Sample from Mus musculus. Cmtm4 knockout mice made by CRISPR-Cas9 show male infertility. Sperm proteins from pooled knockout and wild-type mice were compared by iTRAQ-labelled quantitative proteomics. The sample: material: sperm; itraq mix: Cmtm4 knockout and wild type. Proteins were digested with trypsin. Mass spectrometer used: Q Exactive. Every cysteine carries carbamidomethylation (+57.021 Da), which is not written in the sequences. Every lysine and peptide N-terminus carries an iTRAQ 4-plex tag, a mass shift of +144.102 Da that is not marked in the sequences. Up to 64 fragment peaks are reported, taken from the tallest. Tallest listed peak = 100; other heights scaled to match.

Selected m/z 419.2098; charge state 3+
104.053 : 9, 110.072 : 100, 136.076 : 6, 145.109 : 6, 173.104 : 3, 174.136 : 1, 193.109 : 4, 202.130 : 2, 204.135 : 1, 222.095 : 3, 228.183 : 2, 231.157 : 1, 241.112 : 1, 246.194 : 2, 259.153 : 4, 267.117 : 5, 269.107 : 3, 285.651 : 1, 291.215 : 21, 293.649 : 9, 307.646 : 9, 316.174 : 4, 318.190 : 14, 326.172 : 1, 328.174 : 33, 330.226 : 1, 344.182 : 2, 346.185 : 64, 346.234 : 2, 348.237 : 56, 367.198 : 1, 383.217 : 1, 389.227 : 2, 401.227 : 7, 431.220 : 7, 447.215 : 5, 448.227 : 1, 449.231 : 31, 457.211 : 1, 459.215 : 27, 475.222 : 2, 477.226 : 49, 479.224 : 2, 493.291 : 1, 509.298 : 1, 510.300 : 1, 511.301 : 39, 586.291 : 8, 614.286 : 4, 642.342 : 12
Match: GGSMHMYGK, 0.99
Formula: C48[13C]6H86N14[15N]2O14S2 | Share of listed intensity explained: 88% | Backbone bonds with an ion: 8 of 8 | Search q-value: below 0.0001 | From protein: Pyruvate dehydrogenase E1 component subunit alpha, testis-specific form, mitochondrial (Pdha2, P35487) | Position in protein: 151-159 | Precursor neutral mass: 1254.608 Da | Residues the ladder does not order: none
Assignments:
291.215 y1
348.237 y2
511.301 y3
642.342 y4
202.130 b1
259.153 b2
346.185 b3
477.226 b4
614.286 b5
307.646 b5++
330.226 y2-H2O
493.291 y3-H2O
447.215 y6-NH3++
328.174 b3-H2O
459.215 b4-H2O
174.136 a1
231.157 a2
318.190 a3
449.231 a4
586.291 a5
241.112 internal MH-CO
269.107 internal MH
104.053 Imm-M
110.072 Imm-H
136.076 Imm-Y
145.109 whole tag